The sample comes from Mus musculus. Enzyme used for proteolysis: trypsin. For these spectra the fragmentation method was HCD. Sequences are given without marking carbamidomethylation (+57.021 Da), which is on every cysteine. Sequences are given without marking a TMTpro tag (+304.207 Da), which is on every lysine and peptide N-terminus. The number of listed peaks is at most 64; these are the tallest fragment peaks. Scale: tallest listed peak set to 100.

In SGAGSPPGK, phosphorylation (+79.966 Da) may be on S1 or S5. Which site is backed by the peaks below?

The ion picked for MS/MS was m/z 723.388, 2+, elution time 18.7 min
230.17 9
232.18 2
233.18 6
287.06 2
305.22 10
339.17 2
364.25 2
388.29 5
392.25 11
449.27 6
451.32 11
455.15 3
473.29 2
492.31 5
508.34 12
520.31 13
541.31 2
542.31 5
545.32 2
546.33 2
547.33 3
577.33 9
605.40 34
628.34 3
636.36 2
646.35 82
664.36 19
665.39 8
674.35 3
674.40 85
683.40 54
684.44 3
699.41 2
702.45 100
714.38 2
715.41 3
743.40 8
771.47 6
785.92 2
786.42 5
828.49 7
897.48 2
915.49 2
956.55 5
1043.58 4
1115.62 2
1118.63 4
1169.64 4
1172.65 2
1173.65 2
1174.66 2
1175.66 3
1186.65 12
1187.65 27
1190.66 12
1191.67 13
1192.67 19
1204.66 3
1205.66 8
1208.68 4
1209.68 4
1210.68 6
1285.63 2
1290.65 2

The residue carrying it is S5: SGAGS[Phospho]PPGK. Agreement with b1+ at 392.25, b3+ at 520.31 and b4+ at 577.33 is found for S5 but not for S1.

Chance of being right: 99%
Annotation:
- tag ion, 305.22
- a1+, 364.25
- b1+, 392.25
- b2+, 449.27
- y1+, 451.32
- a3+, 492.31
- y2+, 508.34
- b3+, 520.31
- b4+, 577.33
- y3+, 605.40
- b5-H3PO4+, 646.35
- precursor-H3PO4++, 674.40
- y4-H2O+, 684.44
- y4+, 702.45
- precursor-H2O++, 714.38
- b6-H3PO4+, 743.40
- y5-H3PO4+, 771.47
- y6-H3PO4+, 828.49
- b8-H3PO4+, 897.48
- y8-H3PO4+, 956.55